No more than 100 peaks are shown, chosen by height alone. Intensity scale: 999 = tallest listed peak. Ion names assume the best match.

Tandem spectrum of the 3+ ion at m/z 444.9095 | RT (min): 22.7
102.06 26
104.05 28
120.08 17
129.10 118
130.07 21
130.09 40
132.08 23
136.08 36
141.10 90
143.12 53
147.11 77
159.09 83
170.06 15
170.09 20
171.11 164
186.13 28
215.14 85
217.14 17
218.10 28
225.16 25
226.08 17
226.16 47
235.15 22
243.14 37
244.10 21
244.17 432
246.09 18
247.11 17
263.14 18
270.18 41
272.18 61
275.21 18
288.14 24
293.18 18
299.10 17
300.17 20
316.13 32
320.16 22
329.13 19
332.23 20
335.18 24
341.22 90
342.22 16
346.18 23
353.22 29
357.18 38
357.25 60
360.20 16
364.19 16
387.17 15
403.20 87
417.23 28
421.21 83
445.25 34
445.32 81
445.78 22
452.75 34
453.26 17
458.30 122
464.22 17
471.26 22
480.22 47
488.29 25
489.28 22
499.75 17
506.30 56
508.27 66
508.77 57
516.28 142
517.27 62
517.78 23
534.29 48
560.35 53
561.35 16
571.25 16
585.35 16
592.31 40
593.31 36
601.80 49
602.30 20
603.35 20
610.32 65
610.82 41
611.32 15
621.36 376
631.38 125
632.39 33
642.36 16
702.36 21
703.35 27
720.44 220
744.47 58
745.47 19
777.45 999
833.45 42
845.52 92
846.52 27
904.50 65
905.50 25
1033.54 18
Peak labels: 102.06: E immonium; 104.05: M immonium; 129.10: y1-H2O; 130.09: y1-NH3; 147.11: y1; 159.09: W immonium; 272.18: a2; 300.17: b2; 335.18: y3; 417.23: y7²⁺; 452.75: y8²⁺; 453.26: y8²⁺ iso1; 464.22: y4; 508.27: y9-H2O²⁺; 508.77: y9-H2O²⁺ iso1; 517.27: y9²⁺; 517.78: y9²⁺ iso1; 592.31: y5; 601.80: y10-NH3²⁺; 602.30: y10-NH3²⁺ iso1; 610.32: y10²⁺; 610.82: y10²⁺ iso1; 611.32: y10²⁺ iso2; 702.36: y6-H2O; 703.35: y6-NH3; 833.45: y7; 904.50: y8; 1033.54: y9
Candidate: LWEALQKEGMK (firm, 99%)
Modified residues: none
Molecular formula: C60H97N15O17S
Monoisotopic mass: 1331.6908 Da
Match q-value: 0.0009
Apparently also in the isolation window: IGVYTLPK, 2+, precursor 445.77. Ions: 171.11: b2; 244.17: y2; 270.18: b3; 357.25: y3; 458.30: y4; 534.29: b5; 621.36: y5; 720.44: y6; 777.45: y7

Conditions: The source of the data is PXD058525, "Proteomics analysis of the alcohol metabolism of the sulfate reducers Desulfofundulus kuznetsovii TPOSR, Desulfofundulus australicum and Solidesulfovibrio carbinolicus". The sample: material: cells; genotype: wild type; treatment: electron donor: ethanol; dose: 20 mM; medium: sulfate basal medium with cobalt and vitamin B12; time: mid-exponential phase. Protease: trypsin. Fragmentation was carried out by HCD, with Orbitrap Exploris 480 as the instrument.